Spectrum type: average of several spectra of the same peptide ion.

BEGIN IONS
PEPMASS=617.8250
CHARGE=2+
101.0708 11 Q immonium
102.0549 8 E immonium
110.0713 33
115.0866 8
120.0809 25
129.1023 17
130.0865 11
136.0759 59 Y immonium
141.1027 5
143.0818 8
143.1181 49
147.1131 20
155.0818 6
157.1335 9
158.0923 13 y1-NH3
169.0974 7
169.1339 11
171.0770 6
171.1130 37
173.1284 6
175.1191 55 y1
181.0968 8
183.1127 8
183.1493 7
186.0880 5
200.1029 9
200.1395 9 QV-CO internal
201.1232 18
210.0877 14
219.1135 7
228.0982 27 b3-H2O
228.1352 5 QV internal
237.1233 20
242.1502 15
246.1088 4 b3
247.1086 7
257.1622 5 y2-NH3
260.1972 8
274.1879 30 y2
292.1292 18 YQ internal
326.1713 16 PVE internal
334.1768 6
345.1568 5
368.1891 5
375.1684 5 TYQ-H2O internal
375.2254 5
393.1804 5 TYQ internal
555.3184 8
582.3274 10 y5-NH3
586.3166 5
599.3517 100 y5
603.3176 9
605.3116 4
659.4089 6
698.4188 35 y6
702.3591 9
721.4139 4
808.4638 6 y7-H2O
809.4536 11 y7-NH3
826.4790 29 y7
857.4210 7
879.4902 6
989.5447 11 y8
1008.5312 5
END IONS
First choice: GSTYQVPVEVR [0.99]
PTMs: none; Chemical formula: C54H87N15O18; Bond coverage: 6 of 10

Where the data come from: Sample organism: Escherichia coli. The fragmentation method was HCD.